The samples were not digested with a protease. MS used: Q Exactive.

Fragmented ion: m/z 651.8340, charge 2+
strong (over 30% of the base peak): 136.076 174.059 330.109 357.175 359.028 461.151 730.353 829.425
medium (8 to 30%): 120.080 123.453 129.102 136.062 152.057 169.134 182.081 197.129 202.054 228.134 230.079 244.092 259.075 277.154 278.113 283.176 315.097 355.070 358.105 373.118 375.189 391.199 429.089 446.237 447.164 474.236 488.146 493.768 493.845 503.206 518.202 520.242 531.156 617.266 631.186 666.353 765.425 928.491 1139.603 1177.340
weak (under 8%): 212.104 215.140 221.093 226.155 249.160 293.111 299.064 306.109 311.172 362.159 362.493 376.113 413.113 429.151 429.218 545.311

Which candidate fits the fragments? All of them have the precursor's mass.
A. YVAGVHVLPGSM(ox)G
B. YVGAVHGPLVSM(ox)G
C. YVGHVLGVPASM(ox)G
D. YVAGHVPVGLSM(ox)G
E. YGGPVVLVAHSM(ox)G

Result: E, YGGPVVLVAHSM(ox)G.

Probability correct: 99%
Annotated peaks: {"y4": 447.16, "y5": 518.20, "y6": 617.27, "y7": 730.35, "y8": 829.43, "y9": 928.49, "y12": 1139.60, "b2": 221.09, "b3": 278.11, "b5": 474.24, "y4-H2O": 429.15, "y7-CH4SO": 666.35, "y8-CH4SO": 765.43, "a5": 446.24, "internal GGP": 212.10, "internal GGPV": 311.17, "Y immonium": 136.08}